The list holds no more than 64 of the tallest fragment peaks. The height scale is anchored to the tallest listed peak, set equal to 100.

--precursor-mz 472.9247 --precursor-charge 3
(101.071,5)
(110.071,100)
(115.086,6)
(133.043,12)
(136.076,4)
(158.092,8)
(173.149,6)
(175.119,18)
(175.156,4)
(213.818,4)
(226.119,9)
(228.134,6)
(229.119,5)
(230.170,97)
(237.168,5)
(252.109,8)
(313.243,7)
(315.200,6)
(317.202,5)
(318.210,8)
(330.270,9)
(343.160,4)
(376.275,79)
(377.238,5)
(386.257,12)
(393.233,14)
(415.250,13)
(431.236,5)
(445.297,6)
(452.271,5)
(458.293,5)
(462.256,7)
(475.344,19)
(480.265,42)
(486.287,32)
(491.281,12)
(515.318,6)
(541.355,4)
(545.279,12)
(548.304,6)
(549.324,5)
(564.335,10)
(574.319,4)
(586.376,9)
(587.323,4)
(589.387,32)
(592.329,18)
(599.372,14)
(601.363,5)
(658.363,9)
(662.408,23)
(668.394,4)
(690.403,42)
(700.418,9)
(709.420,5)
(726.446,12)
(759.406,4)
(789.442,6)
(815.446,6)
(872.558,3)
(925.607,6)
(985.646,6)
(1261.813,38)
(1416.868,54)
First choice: (tmt)-GGAALC(cam)LNAQGR
Certainty: very likely, 90%
Runners-up: none close
Formula: C55[13C]4H102N19[15N]O18S
Calculated mass: 1415.7506 Da
Cleavages seen: 7 of 11
Protein match: Epithelial splicing regulatory protein 1 (ESRP1, Q6NXG1)
Species: Homo sapiens
Neutral mass: 1415.752 Da
Peak assignments:
(101.071,5) imm(Q)
(110.071,100) none
(115.086,6) none
(133.043,12) imm(C(cam))
(136.076,4) none
(158.092,8) y1-NH3
(173.149,6) none
(175.119,18) y1
(175.156,4) none
(213.818,4) none
(226.119,9) none
(228.134,6) none
(229.119,5) none
(230.170,97) whole tag
(237.168,5) none
(252.109,8) none
(313.243,7) none
(315.200,6) none
(317.202,5) none
(318.210,8) none
(330.270,9) none
(343.160,4) none
(376.275,79) none
(377.238,5) none
(386.257,12) none
(393.233,14) none
(415.250,13) b3
(431.236,5) y4
(445.297,6) none
(452.271,5) none
(458.293,5) a4
(462.256,7) none
(475.344,19) none
(480.265,42) none
(486.287,32) b4
(491.281,12) none
(515.318,6) none
(541.355,4) none
(545.279,12) y5
(548.304,6) none
(549.324,5) none
(564.335,10) none
(574.319,4) none
(586.376,9) none
(587.323,4) none
(589.387,32) none
(592.329,18) none
(599.372,14) b5
(601.363,5) none
(658.363,9) y6
(662.408,23) none
(668.394,4) none
(690.403,42) none
(700.418,9) none
(709.420,5) none
(726.446,12) none
(759.406,4) b6
(789.442,6) none
(815.446,6) none
(872.558,3) none
(925.607,6) none
(985.646,6) none
(1261.813,38) none
(1416.868,54) none

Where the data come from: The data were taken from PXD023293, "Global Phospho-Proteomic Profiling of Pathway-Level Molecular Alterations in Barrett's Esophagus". The sample material stems from Homo sapiens. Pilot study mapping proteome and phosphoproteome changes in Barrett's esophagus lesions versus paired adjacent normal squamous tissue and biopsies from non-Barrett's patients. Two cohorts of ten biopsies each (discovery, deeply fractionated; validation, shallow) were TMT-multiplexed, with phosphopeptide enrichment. Conditions of this sample: material: esophageal biopsy; multiplexed: Barrett's esophagus, paired adjacent normal and non-Barrett's control biopsies. Digestion protease: trypsin. What were the spectra measured on? Q Exactive HF-X. The software merged each recognised isotope cluster into one peak at charge 1.